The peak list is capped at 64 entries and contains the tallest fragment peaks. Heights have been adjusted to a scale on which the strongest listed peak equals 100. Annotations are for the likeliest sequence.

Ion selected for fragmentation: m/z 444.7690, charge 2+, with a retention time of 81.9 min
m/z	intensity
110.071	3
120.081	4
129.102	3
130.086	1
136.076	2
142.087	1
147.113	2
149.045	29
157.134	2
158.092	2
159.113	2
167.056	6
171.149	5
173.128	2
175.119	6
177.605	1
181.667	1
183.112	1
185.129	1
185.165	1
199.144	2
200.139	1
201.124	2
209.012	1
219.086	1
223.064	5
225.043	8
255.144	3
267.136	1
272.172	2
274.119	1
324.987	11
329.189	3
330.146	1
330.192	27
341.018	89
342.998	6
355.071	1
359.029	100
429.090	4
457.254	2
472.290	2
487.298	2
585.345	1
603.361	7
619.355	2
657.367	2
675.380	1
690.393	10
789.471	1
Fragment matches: {"immonium F": 120.081, "y1-NH3+": 158.092, "a2+": 171.149, "y1+": 175.119, "b2+": 199.144, "y2-NH3+": 255.144, "y2+": 272.172, "y4+": 472.290, "y5+": 619.355, "y6+": 690.393, "y7+": 789.471}
Candidate sequences: {"VVAFSIPR": 0.90}
Modified residues: none
Theoretical neutral mass: 887.5229 Da
Intensity explained: 10%
Cleavages seen: 6 of 7
Protein: Possible conserved protein CpsA (cpsA, O06347)
Protein positions: 124-131
Measured neutral mass: 887.523 Da
Order not shown by the fragments: S5-I6

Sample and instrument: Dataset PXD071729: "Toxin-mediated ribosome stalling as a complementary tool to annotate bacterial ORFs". Species sampled: Mycobacterium tuberculosis H37Rv. Digestion of the proteins employed trypsin. MS instrument: Orbitrap Eclipse.